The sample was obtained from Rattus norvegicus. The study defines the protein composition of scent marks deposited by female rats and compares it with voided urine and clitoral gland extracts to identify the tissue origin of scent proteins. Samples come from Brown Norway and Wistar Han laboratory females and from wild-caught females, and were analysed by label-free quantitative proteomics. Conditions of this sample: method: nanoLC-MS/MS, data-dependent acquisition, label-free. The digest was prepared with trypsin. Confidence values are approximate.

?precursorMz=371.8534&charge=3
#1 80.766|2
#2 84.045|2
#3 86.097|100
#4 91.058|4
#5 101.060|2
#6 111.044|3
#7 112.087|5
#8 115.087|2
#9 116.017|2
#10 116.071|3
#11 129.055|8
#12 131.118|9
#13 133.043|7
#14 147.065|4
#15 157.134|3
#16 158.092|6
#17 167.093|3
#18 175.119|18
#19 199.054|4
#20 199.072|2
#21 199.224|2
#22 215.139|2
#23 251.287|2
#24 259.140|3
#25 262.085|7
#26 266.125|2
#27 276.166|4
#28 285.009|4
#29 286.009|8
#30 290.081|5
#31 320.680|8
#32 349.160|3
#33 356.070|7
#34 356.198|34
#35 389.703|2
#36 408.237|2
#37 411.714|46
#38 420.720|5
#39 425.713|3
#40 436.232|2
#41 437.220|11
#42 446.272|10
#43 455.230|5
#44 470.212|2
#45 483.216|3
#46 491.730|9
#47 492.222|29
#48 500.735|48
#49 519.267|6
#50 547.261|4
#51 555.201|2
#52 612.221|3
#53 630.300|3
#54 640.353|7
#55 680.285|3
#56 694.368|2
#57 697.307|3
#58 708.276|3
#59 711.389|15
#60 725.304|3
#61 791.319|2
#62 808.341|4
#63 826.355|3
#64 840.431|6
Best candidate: LC[Carbamidomethyl]EAH[Carbamidomethyl]GITR
Chance of being right: 90%
Close rivals: n/a
Modified residues: carbamidomethylation on C2 and carbamidomethylation on H5
Cleavages seen: 8 of 8
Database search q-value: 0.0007
Peak labels: 175.12 y1, 276.17 y2, 446.27 y4, 640.35 y5, 320.68 y5 2+, 711.39 y6, 356.20 y6 2+, 840.43 y7, 420.72 y7 2+, 500.74 y8 2+, 725.30 b6, 158.09 y1-NH3, 259.14 y2-NH3, 694.37 y6-NH3, 411.71 y7-H2O 2+, 491.73 y8-H2O 2+, 492.22 y8-NH3 2+, 697.31 a6, 215.14 int. IT, 262.09 int. C[Carbamidomethyl]E-CO, 266.13 int. AH[Carbamidomethyl], 290.08 int. C[Carbamidomethyl]E, 436.23 int. AH[Carbamidomethyl]GI, 555.20 int. C[Carbamidomethyl]EAH[Carbamidomethyl], 84.05 E-H2O immonium, 86.10 L/I immonium, 112.09 R-NH3 immonium, 133.04 C(cam) immonium